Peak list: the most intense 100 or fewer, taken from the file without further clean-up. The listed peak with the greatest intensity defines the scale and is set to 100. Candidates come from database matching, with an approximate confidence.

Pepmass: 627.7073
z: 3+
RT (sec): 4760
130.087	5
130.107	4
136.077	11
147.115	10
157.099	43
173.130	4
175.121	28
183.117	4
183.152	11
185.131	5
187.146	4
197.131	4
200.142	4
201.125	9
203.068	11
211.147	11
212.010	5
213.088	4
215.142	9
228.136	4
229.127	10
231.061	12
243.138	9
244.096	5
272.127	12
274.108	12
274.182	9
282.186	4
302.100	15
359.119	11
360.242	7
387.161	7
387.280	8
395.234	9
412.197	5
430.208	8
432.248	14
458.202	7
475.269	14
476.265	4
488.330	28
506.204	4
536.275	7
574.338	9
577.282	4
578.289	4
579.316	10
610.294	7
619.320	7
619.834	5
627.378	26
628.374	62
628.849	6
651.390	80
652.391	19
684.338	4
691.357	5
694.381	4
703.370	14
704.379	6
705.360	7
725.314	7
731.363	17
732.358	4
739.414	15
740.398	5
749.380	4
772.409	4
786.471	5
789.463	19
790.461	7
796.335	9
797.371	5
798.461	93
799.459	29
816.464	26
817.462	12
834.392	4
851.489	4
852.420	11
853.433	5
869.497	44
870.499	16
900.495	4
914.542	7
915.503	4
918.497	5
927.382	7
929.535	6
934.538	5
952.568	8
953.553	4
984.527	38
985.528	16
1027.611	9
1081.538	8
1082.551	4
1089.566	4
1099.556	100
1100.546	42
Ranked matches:
1. LPLAVVGSNTIIEVN[+0.9840]GKR (98%)
Theoretical neutral mass: 1880.0731 Da
Error: +14.3 ppm
Share of listed intensity explained: 23%
Backbone bonds with an ion: 10 of 17
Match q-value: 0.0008
From protein: Septin-7 (SEPTIN7, Q16181)
Organism: Homo sapiens
Order taken from the database: L1-P2, L3-V5, V6-N9, G16-K17
Ions assigned:
y1 175.121
a2 183.152
b2 211.147
internal-VN[+0.9840]G 272.127
internal-PLA 282.186
y3 360.242
y4 475.269
y5 574.338
y13(2+) 694.381
y6 703.370
y6 isotope 704.379
y7-H2O 798.461
y7-H2O isotope 799.459
y7 816.464
y7 isotope 817.462
b9 851.489
y8 929.535
b10-H2O 934.538
b10 952.568

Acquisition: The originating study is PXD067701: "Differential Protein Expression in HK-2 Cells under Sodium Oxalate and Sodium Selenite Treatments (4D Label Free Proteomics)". Species: Homo sapiens. The sample: strain: HK-2; material: cells. Protease used: trypsin. The mass spectrometer used was Q Exactive, with HCD as the fragmentation method.